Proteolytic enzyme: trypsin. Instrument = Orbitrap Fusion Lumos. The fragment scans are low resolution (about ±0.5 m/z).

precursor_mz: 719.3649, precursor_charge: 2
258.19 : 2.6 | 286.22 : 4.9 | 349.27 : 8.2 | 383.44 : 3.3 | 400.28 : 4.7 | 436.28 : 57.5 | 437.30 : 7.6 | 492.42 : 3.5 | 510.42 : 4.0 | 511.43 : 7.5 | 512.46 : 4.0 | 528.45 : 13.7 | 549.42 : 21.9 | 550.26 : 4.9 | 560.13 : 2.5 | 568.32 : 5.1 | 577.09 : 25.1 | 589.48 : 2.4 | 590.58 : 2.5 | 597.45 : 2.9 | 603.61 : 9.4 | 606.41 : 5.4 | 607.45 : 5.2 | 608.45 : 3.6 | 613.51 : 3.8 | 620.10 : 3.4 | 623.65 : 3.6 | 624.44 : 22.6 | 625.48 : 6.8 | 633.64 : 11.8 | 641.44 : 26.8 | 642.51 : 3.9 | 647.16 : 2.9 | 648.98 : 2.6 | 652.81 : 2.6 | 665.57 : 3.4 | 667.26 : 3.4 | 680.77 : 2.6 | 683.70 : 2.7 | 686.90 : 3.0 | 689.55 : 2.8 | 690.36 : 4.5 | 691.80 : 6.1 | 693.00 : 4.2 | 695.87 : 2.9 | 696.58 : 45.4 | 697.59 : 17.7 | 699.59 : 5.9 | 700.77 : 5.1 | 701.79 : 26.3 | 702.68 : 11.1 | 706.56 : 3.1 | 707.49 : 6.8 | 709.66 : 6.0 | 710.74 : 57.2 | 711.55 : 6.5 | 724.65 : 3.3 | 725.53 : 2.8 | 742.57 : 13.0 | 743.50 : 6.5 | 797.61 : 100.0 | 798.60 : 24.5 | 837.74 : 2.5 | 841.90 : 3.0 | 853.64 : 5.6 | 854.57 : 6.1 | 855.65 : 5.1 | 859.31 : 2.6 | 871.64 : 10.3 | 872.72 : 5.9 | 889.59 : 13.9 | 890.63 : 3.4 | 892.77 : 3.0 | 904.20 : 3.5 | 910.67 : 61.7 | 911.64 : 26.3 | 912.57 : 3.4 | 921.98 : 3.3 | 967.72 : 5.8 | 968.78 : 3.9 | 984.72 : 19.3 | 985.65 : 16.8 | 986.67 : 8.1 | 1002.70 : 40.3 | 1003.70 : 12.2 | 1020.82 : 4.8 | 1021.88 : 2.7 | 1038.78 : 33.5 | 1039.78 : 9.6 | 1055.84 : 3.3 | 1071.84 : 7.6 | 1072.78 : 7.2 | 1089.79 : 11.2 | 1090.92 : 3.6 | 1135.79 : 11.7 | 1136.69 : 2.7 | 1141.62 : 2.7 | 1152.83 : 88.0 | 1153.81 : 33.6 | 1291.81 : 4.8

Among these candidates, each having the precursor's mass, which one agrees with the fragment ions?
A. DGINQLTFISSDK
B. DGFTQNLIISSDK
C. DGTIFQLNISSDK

A.

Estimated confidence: 0.99
Fragment ions:
349.27 y3+
436.28 y4+
549.42 y5+
696.58 y6+
797.61 y7+
910.67 y8+
1038.78 y9+
1152.83 y10+
577.09 y10++
633.64 y11++
286.22 b3+
400.28 b4+
528.45 b5+
641.44 b6+
742.57 b7+
889.59 b8+
1002.70 b9+
1089.79 b10+
1291.81 b12+
1135.79 y10-NH3+
510.42 b5-H2O+
511.43 b5-NH3+
624.44 b6-NH3+
871.64 b8-H2O+
984.72 b9-H2O+
613.51 a6+
710.74 prec-H2O++
437.30 y4+ isotope
550.26 y5+ isotope
625.48 b6-NH3+ isotope
642.51 b6+ isotope
697.59 y6+ isotope
743.50 b7+ isotope
798.60 y7+ isotope
890.63 b8+ isotope
911.64 y8+ isotope
1003.70 b9+ isotope
1039.78 y9+ isotope
1090.92 b10+ isotope
1136.69 y10-NH3+ isotope
1153.81 y10+ isotope